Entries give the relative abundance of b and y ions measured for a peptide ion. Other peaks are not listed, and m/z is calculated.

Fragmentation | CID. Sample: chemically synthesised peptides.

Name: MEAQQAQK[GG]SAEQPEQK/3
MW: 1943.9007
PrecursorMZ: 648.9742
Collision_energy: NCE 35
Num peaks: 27
261.090 12 b2
275.171 2 y2
332.127 7 b3
458.722 1 y8(2+)
460.186 5 b4
501.267 29 y4
515.243 5 b8(2+)
558.759 3 b9(2+)
579.791 15 y9(2+)
588.245 8 b5
594.277 5 b10(2+)
629.325 7 y5
658.799 3 b11(2+)
659.282 6 b6
679.339 16 y11(2+)
722.828 16 b12(2+)
743.368 12 y12(2+)
758.368 18 y6
787.340 9 b7
807.398 10 y13(2+)
829.405 11 y7
835.876 3 b14(2+)
842.916 100 y14(2+)
899.905 6 b15(2+)
907.437 11 y15(2+)
916.437 16 y8
1029.478 2 b8

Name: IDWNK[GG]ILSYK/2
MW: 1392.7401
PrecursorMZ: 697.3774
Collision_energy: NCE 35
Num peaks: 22
229.118 2 b2
310.176 14 y2
397.208 63 y3
415.198 5 b3
433.261 2 y6(2+)
490.282 3 y7(2+)
499.277 2 b7(2+)
510.292 37 y4
529.241 8 b4
583.322 100 y8(2+)
623.376 33 y5
624.325 15 b9(2+)
640.835 85 y9(2+)
771.378 17 b5
865.514 20 y6
884.462 17 b6
979.557 22 y7
997.547 35 b7
1084.579 15 b8
1165.636 9 y8
1247.642 10 b9
1280.663 3 y9

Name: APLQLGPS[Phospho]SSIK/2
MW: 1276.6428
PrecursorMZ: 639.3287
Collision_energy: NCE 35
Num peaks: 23
260.197 5 y2
282.181 9 b3
347.229 7 y3
349.660 3 y6(2+)
378.170 4 y7(2+)
410.240 37 b4
434.261 19 y4
498.742 11 y9(2+)
523.324 67 b5
555.284 20 y10(2+)
580.345 42 b6
601.259 17 y5
603.810 42 y11(2+)
677.398 3 b7
698.312 11 y6
755.333 100 y7
844.396 4 b8
868.418 45 y8
931.428 3 b9
996.476 2 y9
1018.461 4 b10
1109.560 6 y10
1131.545 10 b11